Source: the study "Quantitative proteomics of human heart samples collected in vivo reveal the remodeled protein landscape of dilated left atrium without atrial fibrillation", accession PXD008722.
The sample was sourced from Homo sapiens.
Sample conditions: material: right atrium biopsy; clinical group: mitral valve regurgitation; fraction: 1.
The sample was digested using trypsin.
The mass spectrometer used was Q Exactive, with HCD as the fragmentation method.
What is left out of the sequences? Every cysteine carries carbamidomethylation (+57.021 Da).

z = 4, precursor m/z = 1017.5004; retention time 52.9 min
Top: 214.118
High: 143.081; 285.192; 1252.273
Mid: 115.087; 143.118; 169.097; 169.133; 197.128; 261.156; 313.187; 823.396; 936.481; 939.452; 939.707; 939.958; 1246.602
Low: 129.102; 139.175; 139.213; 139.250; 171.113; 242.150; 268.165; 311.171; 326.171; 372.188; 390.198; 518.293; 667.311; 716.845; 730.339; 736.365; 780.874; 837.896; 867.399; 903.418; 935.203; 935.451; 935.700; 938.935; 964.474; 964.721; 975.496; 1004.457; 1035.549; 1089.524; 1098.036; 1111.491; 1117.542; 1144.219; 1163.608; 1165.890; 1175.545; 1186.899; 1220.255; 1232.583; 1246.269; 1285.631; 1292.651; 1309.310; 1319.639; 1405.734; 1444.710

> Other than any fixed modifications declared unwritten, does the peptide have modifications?
None.

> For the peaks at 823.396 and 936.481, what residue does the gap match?
Taking the difference yields 113.085, in agreement with leucine or isoleucine (L/I), residue mass 113.084.

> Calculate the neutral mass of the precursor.
4065.972 Da = 4 × (m/z − 1.00728).

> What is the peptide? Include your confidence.
AAAVPVEFQEHHLSEVQNMASEEKLEQVLSSMKENK (almost certain, 99%)

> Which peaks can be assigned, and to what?
115.087 a2
129.102 y1-H2O
143.081 b2
143.118 int(AV-CO)
169.133 int(VP-CO)
171.113 int(AV)
197.128 int(VP)
214.118 b3
242.150 int(AAV)
261.156 y2
268.165 int(AVP)
285.192 a4
313.187 b4
326.171 int(PVE)
372.188 y3-H2O
390.198 y3
518.293 y4
730.339 int(PVEFQE)
736.365 y6
823.396 y7
936.481 y8
975.496 y17++
1035.549 y9
1089.524 y19-NH3++
1098.036 y19++
1163.608 y10
1186.899 y30+++
1252.273 y32+++
1292.651 y11
1319.639 y23++
1405.734 y12
1444.710 y25++

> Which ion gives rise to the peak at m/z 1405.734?
You are looking at y12 at m/z 1405.734, which corresponds to the last 12 residues (LEQVLSSMKENK), charge 1+.

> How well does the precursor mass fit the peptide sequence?
Theory gives m/z 1017.5017; the error is then -1.2 ppm.

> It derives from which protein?
Isocitrate dehydrogenase [NAD] subunit beta, mitochondrial (IDH3B, O43837), residues 73 to 108.